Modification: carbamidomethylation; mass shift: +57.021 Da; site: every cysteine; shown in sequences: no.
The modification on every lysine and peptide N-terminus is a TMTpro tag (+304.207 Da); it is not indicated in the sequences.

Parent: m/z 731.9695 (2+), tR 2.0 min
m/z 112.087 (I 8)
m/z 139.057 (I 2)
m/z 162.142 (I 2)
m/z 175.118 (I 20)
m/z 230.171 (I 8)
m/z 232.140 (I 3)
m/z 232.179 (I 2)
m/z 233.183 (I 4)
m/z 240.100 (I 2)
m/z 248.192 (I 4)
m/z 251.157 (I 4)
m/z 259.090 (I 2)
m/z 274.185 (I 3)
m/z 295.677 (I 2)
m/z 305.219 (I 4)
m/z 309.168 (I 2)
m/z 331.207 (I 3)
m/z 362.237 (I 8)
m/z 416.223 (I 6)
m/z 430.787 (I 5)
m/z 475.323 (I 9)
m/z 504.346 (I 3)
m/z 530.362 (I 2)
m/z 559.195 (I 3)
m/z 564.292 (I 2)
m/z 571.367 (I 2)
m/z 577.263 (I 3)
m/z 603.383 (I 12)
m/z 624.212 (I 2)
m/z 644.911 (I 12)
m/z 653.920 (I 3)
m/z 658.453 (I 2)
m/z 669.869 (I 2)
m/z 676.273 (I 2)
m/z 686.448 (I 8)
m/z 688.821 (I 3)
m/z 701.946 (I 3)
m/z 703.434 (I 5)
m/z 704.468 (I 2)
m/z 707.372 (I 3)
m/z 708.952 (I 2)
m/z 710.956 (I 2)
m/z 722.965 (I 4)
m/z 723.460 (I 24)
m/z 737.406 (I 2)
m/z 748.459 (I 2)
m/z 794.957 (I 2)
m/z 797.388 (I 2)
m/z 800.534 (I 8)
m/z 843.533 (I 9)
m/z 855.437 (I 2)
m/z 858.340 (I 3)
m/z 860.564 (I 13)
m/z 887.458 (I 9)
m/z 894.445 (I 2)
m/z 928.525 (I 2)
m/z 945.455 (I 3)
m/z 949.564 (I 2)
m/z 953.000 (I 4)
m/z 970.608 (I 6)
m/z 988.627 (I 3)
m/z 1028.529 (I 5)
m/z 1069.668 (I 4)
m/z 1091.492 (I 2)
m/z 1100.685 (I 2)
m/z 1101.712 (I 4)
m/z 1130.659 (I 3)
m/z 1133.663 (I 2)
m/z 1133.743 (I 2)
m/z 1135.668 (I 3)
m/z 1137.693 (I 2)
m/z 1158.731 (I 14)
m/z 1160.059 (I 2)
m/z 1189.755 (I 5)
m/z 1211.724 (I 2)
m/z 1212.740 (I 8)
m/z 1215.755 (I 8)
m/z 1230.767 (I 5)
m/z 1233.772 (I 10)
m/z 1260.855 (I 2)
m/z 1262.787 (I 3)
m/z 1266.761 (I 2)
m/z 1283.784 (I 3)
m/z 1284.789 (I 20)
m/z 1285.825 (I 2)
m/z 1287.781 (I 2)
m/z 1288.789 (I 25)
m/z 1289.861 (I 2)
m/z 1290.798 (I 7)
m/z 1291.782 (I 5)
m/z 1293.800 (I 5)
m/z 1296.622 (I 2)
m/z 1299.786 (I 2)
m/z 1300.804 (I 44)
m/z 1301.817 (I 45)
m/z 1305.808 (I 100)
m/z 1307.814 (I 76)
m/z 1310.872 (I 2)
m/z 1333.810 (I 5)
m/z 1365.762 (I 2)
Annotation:
  175.118 y1
  274.185 y2
  331.207 y3
  860.564 y5
  430.787 y5(2+)
  988.627 y6
  1101.712 y7
  362.237 b1
  475.323 b2
  603.383 b3
  1189.755 b6
  644.911 b7(2+)
  843.533 y5-NH3
  722.965 prec-H2O(2+)
  723.460 prec-NH3(2+)
  112.087 immonium R-NH3
Ranked matches:
- GLQPKGVR (very high)
Modifications: only the fixed ones; Elemental formula: C53[13C]14H117N15[15N]4O16; Calculated mass: 1461.9277 Da; Mass error: -2.2 ppm

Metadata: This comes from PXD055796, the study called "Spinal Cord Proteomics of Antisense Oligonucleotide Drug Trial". The sample under study is from Homo sapiens. Sample details: run type: fraction series; material: spinal cord tissue; extract: high-pH reversed-phase peptide fraction; fraction: 23. Digestion enzyme: trypsin. Instrument used: Orbitrap Astral. Fragmentation used: HCD.